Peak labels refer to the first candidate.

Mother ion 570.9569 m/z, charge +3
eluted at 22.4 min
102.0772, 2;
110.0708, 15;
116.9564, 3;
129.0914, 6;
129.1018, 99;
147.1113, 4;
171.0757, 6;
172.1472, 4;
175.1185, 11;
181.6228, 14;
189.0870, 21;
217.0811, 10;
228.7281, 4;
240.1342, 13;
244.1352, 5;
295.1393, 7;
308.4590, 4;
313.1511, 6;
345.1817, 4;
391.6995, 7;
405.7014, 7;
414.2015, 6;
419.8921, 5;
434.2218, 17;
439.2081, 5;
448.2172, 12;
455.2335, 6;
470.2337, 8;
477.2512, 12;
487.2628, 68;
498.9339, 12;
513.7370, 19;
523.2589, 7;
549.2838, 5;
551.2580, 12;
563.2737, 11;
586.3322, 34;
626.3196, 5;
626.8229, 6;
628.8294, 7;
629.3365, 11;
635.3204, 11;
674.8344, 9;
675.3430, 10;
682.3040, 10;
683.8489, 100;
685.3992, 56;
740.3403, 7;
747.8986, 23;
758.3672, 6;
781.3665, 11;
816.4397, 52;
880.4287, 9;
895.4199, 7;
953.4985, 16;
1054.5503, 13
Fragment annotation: 175.1185: y1+; 487.2628: y4+; 244.1352: y4++; 586.3322: y5+; 685.3992: y6+; 816.4397: y7+; 953.4985: y8+; 477.2512: y8++; 1054.5503: y9+; 635.3204: y11++; 683.8489: y12++; 747.8986: y13++; 498.9339: y13+++; 217.0811: b2+; 345.1817: b3+; 758.3672: b7+; 895.4199: b8+; 448.2172: b8++; 513.7370: b9++; 563.2737: b10++; 470.2337: y4-NH3+; 626.3196: y11-H2O++; 674.8344: y12-H2O++; 675.3430: y12-NH3++; 439.2081: b8-H2O++; 189.0870: a2+; 295.1393: PSQ-H2O internal; 313.1511: PSQ internal; 414.2015: PSQT internal; 551.2580: PSQTH internal; 110.0708: H immonium; 626.8229: y11-H2O++ iso1
Suggested sequence: SEKPSQTHMVVPSQR
Probability correct: 0.99
Formula: C71H119N23O24S; Calculated monoisotopic mass: 1709.8519 Da; Bonds covered: 10 of 14; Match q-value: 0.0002; Protein match: Trifunctional UDP-glucose 4,6-dehydratase/UDP-4-keto-6-deoxy-D-glucose 3,5-epimerase/UDP-4-keto-L-rhamnose-reductase RHM1 (RHM1, Q9SYM5); Species: Arabidopsis thaliana; Observed mass: 1709.849 Da; Order taken from the database: S1-E2, S5-Q6, P12-Q14

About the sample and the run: Sample source (organism): Arabidopsis thaliana. Recorded for this sample: genotype: DCS2 overexpression (YFP tag); treatment: immunoprecipitation bait DCS2 (YFP tag). For digestion, trypsin was used. Mass spectrometer: Orbitrap Fusion. Fragmentation method: HCD.